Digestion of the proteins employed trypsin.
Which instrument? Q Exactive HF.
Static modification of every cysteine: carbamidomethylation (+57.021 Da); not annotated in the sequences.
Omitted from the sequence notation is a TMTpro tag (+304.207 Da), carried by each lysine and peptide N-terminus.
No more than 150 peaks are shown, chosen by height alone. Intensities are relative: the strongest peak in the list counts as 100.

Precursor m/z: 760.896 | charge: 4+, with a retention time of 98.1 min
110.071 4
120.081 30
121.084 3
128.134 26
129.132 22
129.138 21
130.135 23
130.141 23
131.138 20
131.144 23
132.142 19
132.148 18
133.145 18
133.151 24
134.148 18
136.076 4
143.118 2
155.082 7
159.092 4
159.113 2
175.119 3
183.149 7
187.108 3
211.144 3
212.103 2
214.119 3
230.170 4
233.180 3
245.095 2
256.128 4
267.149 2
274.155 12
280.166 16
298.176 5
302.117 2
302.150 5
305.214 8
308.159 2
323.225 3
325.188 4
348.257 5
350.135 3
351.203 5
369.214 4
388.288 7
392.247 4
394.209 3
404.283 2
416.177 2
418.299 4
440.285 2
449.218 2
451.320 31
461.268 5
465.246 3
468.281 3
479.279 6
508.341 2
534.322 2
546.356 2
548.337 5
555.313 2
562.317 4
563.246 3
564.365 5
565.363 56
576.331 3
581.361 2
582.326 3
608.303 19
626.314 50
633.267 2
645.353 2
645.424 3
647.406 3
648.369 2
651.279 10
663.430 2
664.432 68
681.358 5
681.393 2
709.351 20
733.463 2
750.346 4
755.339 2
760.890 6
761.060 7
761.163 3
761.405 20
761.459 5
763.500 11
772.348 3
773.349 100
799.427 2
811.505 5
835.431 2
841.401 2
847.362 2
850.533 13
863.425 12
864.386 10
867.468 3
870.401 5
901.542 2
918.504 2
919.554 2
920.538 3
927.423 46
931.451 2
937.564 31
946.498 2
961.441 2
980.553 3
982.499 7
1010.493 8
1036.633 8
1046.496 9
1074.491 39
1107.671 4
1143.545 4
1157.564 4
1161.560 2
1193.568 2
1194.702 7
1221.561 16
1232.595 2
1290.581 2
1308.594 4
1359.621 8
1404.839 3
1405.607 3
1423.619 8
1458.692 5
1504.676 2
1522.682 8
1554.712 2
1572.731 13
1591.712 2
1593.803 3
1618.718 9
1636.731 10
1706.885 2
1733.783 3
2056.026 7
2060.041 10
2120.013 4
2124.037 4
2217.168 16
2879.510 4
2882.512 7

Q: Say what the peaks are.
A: 120.081 imm. F | 121.084 imm. F 13C | 128.134 tag reporter | 129.132 tag reporter | 129.138 tag reporter | 130.135 tag reporter | 130.141 tag reporter | 131.138 tag reporter | 131.144 tag reporter | 132.142 tag reporter | 132.148 tag reporter | 133.145 tag reporter | 133.151 tag reporter | 134.148 tag reporter | 155.082 int. PG | 159.113 int. VS-CO | 183.149 int. PL-CO | 187.108 int. VS | 211.144 int. PL | 212.103 int. NP | 214.119 int. VN | 245.095 int. M[Oxidation]P | 280.166 int. PLS-H2O | 298.176 int. PLS | 302.117 int. M[Oxidation]PG | 302.150 int. PGF | 305.214 intact tag | 325.188 int. NPL | 350.135 int. FSD | 369.214 int. PLSA | 392.247 b1 | 416.177 int. SDVN | 449.218 int. PGFF | 451.320 y1 | 461.268 b2-H2O | 468.281 int. PLSAV | 479.279 b2 | 548.337 y2-NH3 | 555.313 int. PLSAVS | 562.317 b3-CH4SO | 565.363 y2 | 608.303 b3-H2O | 626.314 b3 | 647.406 y3-NH3 | 651.279 int. PGFFSD | 664.432 y3 | 709.351 b4-CH4SO | 755.339 b4-H2O | 763.500 y4 | 773.349 b4 | 850.533 y5 | 863.425 b6-CH4SO | 870.401 b5 | 919.554 y6-H2O | 920.538 y6-NH3 | 927.423 b6 | 937.564 y6 | 1010.493 b7-CH4SO | 1036.633 y7 | 1046.496 a7 | 1074.491 b7 | 1107.671 y8 | 1157.564 b8-CH4SO | 1193.568 a8 | 1194.702 y9 | 1221.561 b8 | 1290.581 b9-H2O | 1308.594 b9 | 1359.621 b10-CH4SO | 1404.839 y11 | 1405.607 b10-H2O | 1423.619 b10 | 1458.692 b11-CH4SO | 1504.676 b11-H2O | 1522.682 b11 | 1572.731 b12-CH4SO | 1618.718 b12-H2O | 1636.731 b12 | 1733.783 b13

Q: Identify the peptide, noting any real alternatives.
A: SSM[Oxidation]M[Oxidation]PGFFSDVNPLSAVSSVVNK
Confidence: confident

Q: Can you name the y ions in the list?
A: y1, y2, y3, y4, y5, y6, y7, y8, y9 and y11.

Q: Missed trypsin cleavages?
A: No.

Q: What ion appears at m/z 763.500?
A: m/z 763.500 corresponds to y4, i.e. the last 4 residues (VVNK), charge 1+.

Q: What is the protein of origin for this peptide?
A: Protein piccolo (Pclo, Q9JKS6), residues 146 to 168.